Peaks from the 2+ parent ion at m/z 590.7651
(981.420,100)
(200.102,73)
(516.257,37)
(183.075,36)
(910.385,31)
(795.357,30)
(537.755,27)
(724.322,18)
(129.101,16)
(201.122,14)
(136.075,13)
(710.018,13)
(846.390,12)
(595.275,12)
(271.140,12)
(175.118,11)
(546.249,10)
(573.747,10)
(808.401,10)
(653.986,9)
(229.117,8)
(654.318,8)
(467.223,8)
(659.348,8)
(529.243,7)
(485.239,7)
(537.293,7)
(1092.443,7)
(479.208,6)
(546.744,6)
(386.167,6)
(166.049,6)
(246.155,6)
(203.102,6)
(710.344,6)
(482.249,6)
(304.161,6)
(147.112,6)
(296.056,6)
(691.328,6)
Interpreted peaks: 175.118 -> y1 +R, 304.161 -> y2 +E, 467.223 -> y3 +Y, 595.275 -> y4 +Q, 724.322 -> y5 +E, 795.357 -> y6 +A, 910.385 -> y7 +D, 981.420 -> y8 +A, 200.102 -> b2 +AQ, 271.140 -> b3 +A, 386.167 -> b4 +D, 183.075 -> b2-NH3, 136.075 -> Y immonium
Top hit: AQADAEQYER [very high, 99%]
Formula: C48H73N15O20
Precursor mass error: +0.0 ppm
Observed mass: 1179.516 Da

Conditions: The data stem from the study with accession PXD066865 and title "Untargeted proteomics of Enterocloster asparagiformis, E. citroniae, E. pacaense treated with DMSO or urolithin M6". The sample: material: cell lysate; treatment: vehicle (DMSO); time: 4 h. Enzymatic digestion was performed using trypsin. MS instrument: Orbitrap Fusion.